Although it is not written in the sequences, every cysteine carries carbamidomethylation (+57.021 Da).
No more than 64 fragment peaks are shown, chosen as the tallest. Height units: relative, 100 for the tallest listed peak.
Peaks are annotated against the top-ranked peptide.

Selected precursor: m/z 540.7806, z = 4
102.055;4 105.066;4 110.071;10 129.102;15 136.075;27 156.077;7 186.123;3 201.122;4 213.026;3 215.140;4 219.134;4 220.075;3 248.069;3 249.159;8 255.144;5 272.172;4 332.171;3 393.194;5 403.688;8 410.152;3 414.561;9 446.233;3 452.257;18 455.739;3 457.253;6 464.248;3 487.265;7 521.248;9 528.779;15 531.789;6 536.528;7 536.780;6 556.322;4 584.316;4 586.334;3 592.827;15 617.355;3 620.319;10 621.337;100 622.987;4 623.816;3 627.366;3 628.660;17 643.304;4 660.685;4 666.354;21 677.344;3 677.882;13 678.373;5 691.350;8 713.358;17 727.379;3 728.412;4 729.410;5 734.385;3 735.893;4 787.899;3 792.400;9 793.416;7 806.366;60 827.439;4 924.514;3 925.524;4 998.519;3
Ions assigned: y11^2 at 621.34, b6 at 806.37, imm(Y) at 136.08, y17^3 at 666.35, y12^3 at 452.26, y16^3 at 628.66, y9^2 at 528.78, y10^2 at 592.83, y12^2 at 677.88, y11^3 at 414.56, b6^2 at 403.69, a2 at 249.16, y4 at 487.27, prec-NH3^4 at 536.53, prec-NH3^4+i at 536.78, y2-NH3 at 255.14, y2 at 272.17, y10-NH3^2 at 584.32, imm(E) at 102.06, y5 at 586.33, int(GK) at 186.12, b13^2 at 787.90
Candidate: YLREEDIGKNRAEVSQPR (fairly high)
PTMs: none
Chemical formula: C91H150N30O31
Calculated mass: 2159.1083 Da
Precursor error: -7.0 ppm
Backbone bonds with an ion: 9 of 17
Protein's organism: Homo sapiens
Observed mass: 2159.093 Da
Order not shown by the fragments: R3-D6, N10-E13, S15-Q16, P17-R18

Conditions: The sample was taken from Homo sapiens. Fragmentation was carried out by HCD.